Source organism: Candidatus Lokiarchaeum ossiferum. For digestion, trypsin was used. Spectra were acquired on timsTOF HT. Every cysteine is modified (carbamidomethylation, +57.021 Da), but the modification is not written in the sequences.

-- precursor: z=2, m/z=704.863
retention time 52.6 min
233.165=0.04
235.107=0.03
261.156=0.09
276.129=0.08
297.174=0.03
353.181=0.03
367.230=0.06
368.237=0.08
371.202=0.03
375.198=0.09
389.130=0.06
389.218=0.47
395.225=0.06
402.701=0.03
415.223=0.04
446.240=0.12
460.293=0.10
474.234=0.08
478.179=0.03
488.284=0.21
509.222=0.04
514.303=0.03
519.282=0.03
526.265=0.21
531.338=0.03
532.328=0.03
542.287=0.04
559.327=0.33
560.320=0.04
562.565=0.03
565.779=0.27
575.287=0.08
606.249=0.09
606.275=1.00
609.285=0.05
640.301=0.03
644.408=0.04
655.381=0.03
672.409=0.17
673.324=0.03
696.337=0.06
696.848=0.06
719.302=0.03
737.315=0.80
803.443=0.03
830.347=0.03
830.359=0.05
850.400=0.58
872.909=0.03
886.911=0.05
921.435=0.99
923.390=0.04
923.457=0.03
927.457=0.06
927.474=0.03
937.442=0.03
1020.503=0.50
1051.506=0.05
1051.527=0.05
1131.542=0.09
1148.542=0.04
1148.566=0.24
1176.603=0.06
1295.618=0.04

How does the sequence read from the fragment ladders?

Precursor m/z 704.863, charge 2+, neutral mass 1407.711 Da.

y fragments, read from the C-terminus, starting with one water and one proton (19.018):
y ion 509.222: +490.204 = a stretch of undetermined residues
y ion 606.275: +97.053 = P
y ion 737.315: +131.040 = M
y ion 850.400: +113.085 = L/I
y ion 921.435: +71.035 = A
y ion 1020.503: +99.068 = V
y ion 1148.566: +128.063 = Q
y ion 1295.618: +147.052 = F
Step from the last y ion to MH+: 113.10 = L/I

b series, reading in from the N-terminus, initial value a proton (1.007):
b2 261.156: +260.149 = possibly F + L/I (order not shown)
b3 389.218: +128.062 = Q
b4 488.284: +99.066 = V
b5 559.327: +71.043 = A
b6 672.409: +113.082 = L/I
b7 803.443: +131.034 = M

That gives LFQVALMP<gap 490.204>; these steps do not settle the rest. Leu and Ile weigh the same, so both are written L.

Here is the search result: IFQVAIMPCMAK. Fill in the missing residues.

Gap 490.204 -> C(cam)MAK (490.203)
Peptide mass: 1407.708 Da (calculated).

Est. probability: 0.99
Peak identities:
y(5)+: 606.275
y(8)+: 921.435
y(6)+: 737.315
y(7)+: 850.400
y(9)+: 1020.503
b(3)+: 389.218
b(5)+: 559.327
y(10)+: 1148.566
b(4)+: 488.284
b(6)+: 672.409
internal FQVA: 446.240
a(4)+: 460.293
b(2)+: 261.156
y(10)-NH3+: 1131.542
internal MPC: 389.130
y(4)+: 509.222
a(2)+: 233.165
y(11)+: 1295.618
b(3)-H2O+: 371.202
b(7)+: 803.443
b(6)-NH3+: 655.381